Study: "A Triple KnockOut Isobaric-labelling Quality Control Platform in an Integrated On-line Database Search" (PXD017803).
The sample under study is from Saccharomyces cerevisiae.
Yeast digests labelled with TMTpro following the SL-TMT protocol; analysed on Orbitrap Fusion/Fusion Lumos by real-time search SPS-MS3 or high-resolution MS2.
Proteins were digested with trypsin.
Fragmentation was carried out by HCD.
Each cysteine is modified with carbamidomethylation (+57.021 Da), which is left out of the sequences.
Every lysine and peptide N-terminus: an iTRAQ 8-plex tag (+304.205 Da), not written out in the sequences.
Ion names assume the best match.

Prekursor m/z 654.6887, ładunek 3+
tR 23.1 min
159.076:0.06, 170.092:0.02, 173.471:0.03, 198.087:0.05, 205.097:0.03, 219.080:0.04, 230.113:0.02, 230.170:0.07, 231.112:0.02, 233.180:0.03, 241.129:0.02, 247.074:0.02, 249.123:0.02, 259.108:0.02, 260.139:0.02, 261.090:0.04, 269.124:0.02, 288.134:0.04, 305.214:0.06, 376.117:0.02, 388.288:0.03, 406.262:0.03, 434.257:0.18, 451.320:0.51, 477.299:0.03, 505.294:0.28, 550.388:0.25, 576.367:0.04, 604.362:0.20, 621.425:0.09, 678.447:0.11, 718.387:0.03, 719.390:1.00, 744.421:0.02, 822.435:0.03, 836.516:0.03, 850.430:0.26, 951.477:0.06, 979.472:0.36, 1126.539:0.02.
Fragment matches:
  451.320 y1 +K
  550.388 y2 +V
  621.425 y3 +A
  678.447 y4 +G
  836.516 y6 +GT
  434.257 b1 +E
  505.294 b2 +A
  604.362 b3 +V
  719.390 b4 +D
  850.430 b5 +M
  979.472 b6 +E
  1126.539 b7 +F
  406.262 a1
  477.299 a2
  576.367 a3
  822.435 a5
  951.477 a6
  159.076 int GT
  205.097 int FG
  219.080 int DM-CO
  230.113 int TGA
  247.074 int DM
  261.090 int ME
  376.117 int DME
  305.214 cleaved tag
Candidate: EAVDMEFGTGAVK [very strong]
Elemental formula: C72[13C]14H140N20[15N]2O27S; Calculated monoisotopic mass: 1961.0389 Da; Precursor error: +2.7 ppm; Cleavages seen: 11 of 12; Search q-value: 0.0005; Protein match: Valine--tRNA ligase, mitochondrial (VAS1, P07806)